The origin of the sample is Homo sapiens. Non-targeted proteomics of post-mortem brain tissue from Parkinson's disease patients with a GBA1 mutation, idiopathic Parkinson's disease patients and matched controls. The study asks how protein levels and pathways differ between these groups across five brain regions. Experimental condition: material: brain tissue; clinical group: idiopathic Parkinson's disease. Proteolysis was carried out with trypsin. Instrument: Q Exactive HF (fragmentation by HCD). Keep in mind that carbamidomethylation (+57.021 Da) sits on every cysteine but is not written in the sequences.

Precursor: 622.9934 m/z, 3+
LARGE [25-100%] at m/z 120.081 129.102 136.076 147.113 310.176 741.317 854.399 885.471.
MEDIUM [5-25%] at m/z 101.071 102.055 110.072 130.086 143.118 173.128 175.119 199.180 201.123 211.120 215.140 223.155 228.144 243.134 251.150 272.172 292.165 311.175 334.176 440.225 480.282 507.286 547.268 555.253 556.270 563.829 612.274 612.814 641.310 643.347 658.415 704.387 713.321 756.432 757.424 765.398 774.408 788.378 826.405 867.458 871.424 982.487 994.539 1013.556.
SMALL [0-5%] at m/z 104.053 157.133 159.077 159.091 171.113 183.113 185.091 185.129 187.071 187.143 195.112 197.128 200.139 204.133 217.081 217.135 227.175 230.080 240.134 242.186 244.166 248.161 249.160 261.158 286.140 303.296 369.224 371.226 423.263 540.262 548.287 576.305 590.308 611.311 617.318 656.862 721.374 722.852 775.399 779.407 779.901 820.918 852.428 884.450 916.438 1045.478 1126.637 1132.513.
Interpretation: ARPDDGELKELYGLYK - very high
Modified residues: none | Monoisotopic mass: 1865.9523 Da | Mass error: +3.2 ppm | Cleavages seen: 13 of 15 | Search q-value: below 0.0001 | Protein match: Acyl-CoA-binding domain-containing protein 7 (ACBD7, Q8N6N7) | Position in protein: 19-34 | Organism: Homo sapiens | Observed mass: 1865.958 Da
Interpreted peaks: y1 147.113, y2 310.176, y3 423.263, y4 480.282, y5 643.347, y6 756.432, y7 885.471, y8 1013.556, y8^2 507.286, y9 1126.637, y9^2 563.829, y11^2 656.862, b2 228.144, b4 440.225, b5 555.253, b6 612.274, b7 741.317, b8 854.399, b9 982.487, b10^2 556.270, b11^2 612.814, b13^2 722.852, b14^2 779.407, y1-H2O 129.102, y1-NH3 130.086, y2-H2O 292.165, y7-H2O 867.458, b2-NH3 211.120, b10-H2O^2 547.268, b15-NH3^2 852.428, a7 713.321, a8 826.405, parent-NH3^3 617.318, internal GL-CO 143.118, internal GE-CO 159.077, internal GL 171.113, internal GE 187.071, internal EL-CO 215.140, internal LK 242.186, internal EL 243.134, internal LYG 334.176, internal ELK 371.226, Imm-E 102.055, Imm-Y 136.076